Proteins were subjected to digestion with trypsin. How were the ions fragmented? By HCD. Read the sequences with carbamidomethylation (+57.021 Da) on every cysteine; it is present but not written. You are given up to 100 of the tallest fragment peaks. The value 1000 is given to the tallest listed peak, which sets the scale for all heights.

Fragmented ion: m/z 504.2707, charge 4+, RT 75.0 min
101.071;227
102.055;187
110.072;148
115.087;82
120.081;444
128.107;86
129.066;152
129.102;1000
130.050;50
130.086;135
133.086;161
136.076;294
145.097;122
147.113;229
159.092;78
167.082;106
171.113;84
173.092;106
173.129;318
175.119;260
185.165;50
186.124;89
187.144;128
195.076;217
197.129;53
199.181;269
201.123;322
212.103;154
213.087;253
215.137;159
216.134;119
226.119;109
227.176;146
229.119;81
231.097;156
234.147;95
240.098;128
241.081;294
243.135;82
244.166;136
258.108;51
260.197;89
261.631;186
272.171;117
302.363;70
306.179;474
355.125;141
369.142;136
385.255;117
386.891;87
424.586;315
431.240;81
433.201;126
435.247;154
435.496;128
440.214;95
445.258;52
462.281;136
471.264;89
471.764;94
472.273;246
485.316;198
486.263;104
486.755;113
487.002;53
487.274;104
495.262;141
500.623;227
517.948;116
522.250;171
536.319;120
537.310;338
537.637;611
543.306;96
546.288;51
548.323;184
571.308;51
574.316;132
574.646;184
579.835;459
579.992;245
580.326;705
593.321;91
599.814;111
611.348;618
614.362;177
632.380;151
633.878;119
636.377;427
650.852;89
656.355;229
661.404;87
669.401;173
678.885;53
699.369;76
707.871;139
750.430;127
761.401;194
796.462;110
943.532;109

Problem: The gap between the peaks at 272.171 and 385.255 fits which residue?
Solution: The gap is 113.084, which matches leucine or isoleucine (L/I), residue mass 113.084.

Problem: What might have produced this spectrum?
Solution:
#1 EEQQDILSKFGKPELPR: almost certain

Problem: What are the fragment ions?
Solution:
immonium Q	101.071
a(1)	102.055
immonium F	120.081
y(1)	175.119
a(2)	231.097
b(2)-H2O	241.081
y(2)	272.171
y(5)^2	306.179
b(3)-H2O	369.142
y(3)	385.255
y(10)^3	386.891
y(11)^3	424.586
y(12)^3	462.281
y(8)^2	472.273
y(13)^3	500.623
y(9)^2	536.319
y(14)^3	543.306
y(10)^2	579.835
y(5)	611.348
y(11)^2	636.377
y(13)^2	750.430
y(7)	796.462
y(8)	943.532